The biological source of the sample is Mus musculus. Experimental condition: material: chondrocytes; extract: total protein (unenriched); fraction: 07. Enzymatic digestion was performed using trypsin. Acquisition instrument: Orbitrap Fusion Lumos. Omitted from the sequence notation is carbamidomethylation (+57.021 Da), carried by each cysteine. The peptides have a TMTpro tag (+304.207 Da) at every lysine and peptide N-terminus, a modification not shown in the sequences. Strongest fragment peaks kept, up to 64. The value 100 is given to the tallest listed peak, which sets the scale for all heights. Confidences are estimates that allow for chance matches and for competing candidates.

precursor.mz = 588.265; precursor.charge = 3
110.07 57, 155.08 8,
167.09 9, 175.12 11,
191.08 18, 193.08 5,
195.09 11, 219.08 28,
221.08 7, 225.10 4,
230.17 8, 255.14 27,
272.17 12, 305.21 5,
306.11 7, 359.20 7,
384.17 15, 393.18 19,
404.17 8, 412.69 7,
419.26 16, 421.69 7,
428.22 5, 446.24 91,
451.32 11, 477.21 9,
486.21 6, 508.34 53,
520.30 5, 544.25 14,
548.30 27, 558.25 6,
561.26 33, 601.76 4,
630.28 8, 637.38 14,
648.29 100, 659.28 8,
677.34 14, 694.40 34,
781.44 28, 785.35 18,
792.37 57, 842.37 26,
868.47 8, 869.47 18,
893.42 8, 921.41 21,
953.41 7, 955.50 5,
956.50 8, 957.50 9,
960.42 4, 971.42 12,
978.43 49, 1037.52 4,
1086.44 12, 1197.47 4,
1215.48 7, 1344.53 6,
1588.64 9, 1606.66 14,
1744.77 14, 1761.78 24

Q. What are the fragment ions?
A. y(1) at 175.12, y(2) at 272.17, y(3) at 359.20, y(4) at 446.24, y(5) at 561.26, y(6) at 648.29, y(7) at 785.35, y(7) 2+ at 393.18, y(8) at 842.37, y(8) 2+ at 421.69, y(9) at 971.42, y(9) 2+ at 486.21, y(10) at 1086.44, y(11) at 1215.48, y(12) at 1344.53, b(1) at 419.26, b(2) at 548.30, b(3) at 677.34, b(4) at 792.37, b(5) at 921.41, b(6) at 978.43, b(7) 2+ at 558.25, b(8) 2+ at 601.76, b(9) 2+ at 659.28, y(2)-NH3 at 255.14, y(4)-H2O at 428.22, y(6)-H2O at 630.28, y(7)-H2O 2+ at 384.17, y(8)-H2O 2+ at 412.69, y(9)-H2O at 953.41, y(9)-H2O 2+ at 477.21, y(11)-H2O at 1197.47, b(6)-H2O at 960.42, a(2) at 520.30, a(5) at 893.42, internal GH-CO at 167.09, internal GH at 195.09, internal HS at 225.10, Imm-H at 110.07, intact tag at 305.21

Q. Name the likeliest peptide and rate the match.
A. NEEDEGHSN(+0.98)SSPR
Certainty: secure, 99%
Competing matches: none close

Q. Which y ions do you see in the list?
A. y1, y2, y3, y4, y5, y6, y7, y8, y9, y10, y11 and y12.

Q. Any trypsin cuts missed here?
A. None.

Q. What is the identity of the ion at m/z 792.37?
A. It is b(4) at m/z 792.37: the first 4 residues (NEED), charge 1+.

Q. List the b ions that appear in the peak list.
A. b1, b2, b3, b4, b5, b6, b7, b8 and b9.